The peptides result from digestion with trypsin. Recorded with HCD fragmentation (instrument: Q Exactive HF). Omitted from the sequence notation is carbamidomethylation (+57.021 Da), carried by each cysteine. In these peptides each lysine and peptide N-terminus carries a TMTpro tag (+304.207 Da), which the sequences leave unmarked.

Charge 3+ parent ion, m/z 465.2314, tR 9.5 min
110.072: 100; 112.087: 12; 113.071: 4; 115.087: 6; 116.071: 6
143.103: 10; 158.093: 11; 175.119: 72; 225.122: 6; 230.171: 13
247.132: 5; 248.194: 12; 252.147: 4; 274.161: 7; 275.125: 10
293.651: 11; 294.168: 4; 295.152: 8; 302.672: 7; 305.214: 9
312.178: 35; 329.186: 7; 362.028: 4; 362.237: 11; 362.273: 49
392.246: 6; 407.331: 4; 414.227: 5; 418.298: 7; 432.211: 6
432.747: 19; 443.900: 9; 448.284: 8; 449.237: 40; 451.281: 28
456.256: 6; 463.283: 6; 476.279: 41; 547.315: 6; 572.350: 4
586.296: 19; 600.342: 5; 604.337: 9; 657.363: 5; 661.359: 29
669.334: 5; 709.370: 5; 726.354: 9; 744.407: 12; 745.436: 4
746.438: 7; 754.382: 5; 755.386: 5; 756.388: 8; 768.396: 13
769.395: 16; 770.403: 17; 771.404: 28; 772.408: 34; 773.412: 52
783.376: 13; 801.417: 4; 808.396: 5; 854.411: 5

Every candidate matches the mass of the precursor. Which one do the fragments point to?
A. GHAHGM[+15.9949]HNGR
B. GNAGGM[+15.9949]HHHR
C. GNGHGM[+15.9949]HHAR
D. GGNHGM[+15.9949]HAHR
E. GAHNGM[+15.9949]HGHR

The peptide is GNAGGM[+15.9949]HHHR (B). Matched b and y ion counts: 2 for A, 12 for B, 3 for C, 3 for D and 3 for E.

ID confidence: 99%
Fragment ions: 175.119 y(1) +R, 312.178 y(2) +H, 449.237 y(3) +H, 225.122 y(3)²⁺, 586.296 y(4) +H, 293.651 y(4)²⁺, 362.237 b(1) +G, 476.279 b(2) +N, 547.315 b(3) +A, 604.337 b(4) +G, 661.359 b(5) +G, 808.396 b(6) +M[+15.9949], 158.093 y(1)-NH3, 294.168 y(2)-H2O, 295.152 y(2)-NH3, 432.211 y(3)-NH3, 669.334 y(5)-CH4SO, 726.354 y(6)-CH4SO, 783.376 y(7)-CH4SO, 854.411 y(8)-CH4SO, 448.284 a(2), 443.900 prec-CH4SO³⁺, 247.132 HH-CO internal, 275.125 HH internal, 110.072 imm(H), 112.087 imm(R-NH3), 305.214 intact tag